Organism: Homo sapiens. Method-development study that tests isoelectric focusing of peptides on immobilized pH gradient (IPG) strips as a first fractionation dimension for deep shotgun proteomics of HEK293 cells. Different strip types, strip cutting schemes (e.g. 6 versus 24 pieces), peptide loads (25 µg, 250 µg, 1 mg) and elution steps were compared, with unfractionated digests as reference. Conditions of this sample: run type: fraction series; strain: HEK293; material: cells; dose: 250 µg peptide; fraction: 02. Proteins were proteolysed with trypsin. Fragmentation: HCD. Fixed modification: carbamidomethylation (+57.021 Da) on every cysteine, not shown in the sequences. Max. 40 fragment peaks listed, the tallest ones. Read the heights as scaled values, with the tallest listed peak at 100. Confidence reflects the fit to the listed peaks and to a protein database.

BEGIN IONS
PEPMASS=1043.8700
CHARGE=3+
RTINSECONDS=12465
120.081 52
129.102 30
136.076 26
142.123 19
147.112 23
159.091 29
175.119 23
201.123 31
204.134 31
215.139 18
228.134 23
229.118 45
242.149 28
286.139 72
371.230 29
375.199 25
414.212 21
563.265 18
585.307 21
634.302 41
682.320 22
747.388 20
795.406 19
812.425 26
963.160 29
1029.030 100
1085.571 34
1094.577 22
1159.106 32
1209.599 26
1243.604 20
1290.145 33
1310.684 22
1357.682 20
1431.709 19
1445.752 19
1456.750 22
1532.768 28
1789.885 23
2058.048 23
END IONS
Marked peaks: y1 147.11 | y2 204.13 | y5 563.27 | y6 634.30 | y7 747.39 | y10 1094.58 | y11 1209.60 | y14 1532.77 | y17 1789.89 | y20^2 1029.03 | y21^2 1085.57 | y22^2 1159.11 | b2 229.12 | b3 286.14 | b5 585.31 | b7 812.43 | y1-H2O 129.10 | b6-NH3 682.32 | b7-NH3 795.41 | a2 201.12 | int NL 228.13 | int NLF 375.20 | int LWN 414.21 | imm F 120.08 | imm Y 136.08 | imm W 159.09
Putative peptide: VEGLWNLFLPAVSGLSHVDYALIAEETGK with an M+1 precursor
Reliability: 0.65
Competing matches: VEGLWN[Deamidated]LFLPAVSGLSHVDYALIAEETGK, probability 0.20